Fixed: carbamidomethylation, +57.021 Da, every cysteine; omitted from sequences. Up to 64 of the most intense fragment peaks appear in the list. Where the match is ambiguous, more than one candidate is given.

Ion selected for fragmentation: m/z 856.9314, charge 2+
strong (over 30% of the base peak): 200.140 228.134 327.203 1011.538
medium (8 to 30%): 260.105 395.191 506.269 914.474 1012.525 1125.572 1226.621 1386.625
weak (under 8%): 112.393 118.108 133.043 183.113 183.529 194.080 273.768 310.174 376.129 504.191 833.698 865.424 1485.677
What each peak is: 914.474 y8, 1011.538 y9 +P, 506.269 y9^2, 1125.572 y10 +N, 1226.621 y11 +T, 228.134 b2 +NL, 327.203 b3 +V, 310.174 b3-NH3, 200.140 a2, 260.105 int. VC, 376.129 int. CTN, 395.191 int. PPAE, 133.043 imm(C(cam))
Peptide: NLVCTNPPAELVEEK
Match probability: 90%
Lower-ranked matches: nothing close
Molecular formula: C73H121N19O26S
Theoretical neutral mass: 1711.8451 Da
Explained intensity: 76%
Bond coverage: 6 of 14
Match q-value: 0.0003
Stretches of unproven order: N1-L2, P8-K15

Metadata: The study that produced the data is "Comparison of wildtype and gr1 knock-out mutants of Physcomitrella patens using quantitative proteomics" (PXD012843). Taxon: Physcomitrium patens. The study asks how loss of the plastid/mitochondrial glutathione reductase GR1 affects the moss proteome and redox balance. Wild-type background (redox sensor line) and gr1 knockout protonema were metabolically labelled with 15N and mixed, under low light or after 1 h of high light, with one label swap per light condition. Conditions of this sample: material: protonema; treatment: high light; time: 1 h; mixed genotypes: wild type background (plastid roGFP2 sensor line) and gr1 knockout. Protein cleavage by trypsin. Data were collected with HCD fragmentation on Q Exactive.